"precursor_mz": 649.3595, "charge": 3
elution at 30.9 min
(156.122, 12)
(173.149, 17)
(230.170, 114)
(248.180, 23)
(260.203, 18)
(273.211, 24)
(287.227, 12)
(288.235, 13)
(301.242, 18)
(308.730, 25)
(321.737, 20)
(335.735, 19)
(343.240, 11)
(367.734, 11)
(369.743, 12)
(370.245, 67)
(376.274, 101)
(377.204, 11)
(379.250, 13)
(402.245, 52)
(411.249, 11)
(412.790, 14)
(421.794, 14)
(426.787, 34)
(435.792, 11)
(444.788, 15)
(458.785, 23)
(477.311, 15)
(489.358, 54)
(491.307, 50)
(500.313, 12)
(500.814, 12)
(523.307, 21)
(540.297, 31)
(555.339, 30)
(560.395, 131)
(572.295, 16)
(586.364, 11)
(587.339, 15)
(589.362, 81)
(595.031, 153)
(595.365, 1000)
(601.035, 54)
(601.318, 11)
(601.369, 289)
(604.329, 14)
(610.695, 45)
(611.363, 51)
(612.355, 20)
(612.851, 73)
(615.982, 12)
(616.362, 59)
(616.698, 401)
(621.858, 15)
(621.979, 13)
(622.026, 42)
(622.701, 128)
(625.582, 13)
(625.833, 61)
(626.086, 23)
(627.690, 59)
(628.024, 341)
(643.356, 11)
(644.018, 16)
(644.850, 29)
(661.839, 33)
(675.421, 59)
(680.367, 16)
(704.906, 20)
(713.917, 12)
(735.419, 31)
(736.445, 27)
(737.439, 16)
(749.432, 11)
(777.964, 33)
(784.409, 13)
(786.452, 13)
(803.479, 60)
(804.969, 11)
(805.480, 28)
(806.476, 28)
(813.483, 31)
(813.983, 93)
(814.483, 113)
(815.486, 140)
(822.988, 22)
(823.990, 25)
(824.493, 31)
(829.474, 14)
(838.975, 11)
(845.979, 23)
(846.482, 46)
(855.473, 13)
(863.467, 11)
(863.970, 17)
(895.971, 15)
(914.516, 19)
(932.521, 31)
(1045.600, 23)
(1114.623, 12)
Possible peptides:
1. (tmt)-M(ox)K(tmt)S(ph)LEQDALK(tmt) | 0.99
Elemental formula: C73[13C]12H148N16[15N]3O27PS; Intensity explained: 30%; Organism: Danio rerio; Observed mass: 1945.057 Da
Peak labels: {"whole tag": 230.17, "b(2)++": 367.73, "y(1)+": 376.27, "b(1)+": 377.20, "y(5)++": 402.25, "b(4)-H3PO4++": 458.79, "y(2)+": 489.36, "y(7)++": 523.31, "y(3)+": 560.40, "b(5)++": 572.30, "b(6)-H3PO4++": 587.34, "precursor-H3PO4+++": 616.70, "precursor-CH4SO+++": 628.02, "precursor-H2O+++": 643.36, "b(7)-H3PO4++": 644.85, "y(4)+": 675.42, "b(8)-H3PO4++": 680.37, "y(9)-H3PO4++": 736.45, "y(5)-NH3+": 786.45, "y(5)+": 803.48, "y(6)-H2O+": 914.52, "y(6)+": 932.52, "y(7)+": 1045.60, "y(8)-H3PO4+": 1114.62}

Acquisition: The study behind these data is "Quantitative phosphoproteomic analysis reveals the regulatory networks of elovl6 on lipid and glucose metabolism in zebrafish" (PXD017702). Taxonomy: Danio rerio. Experimental condition: material: liver; extract: IMAC phosphopeptide enrichment; tmt mix: wild type and elovl6 knockout livers. enzyme=trypsin. Which instrument and fragmentation? Q Exactive Plus and HCD.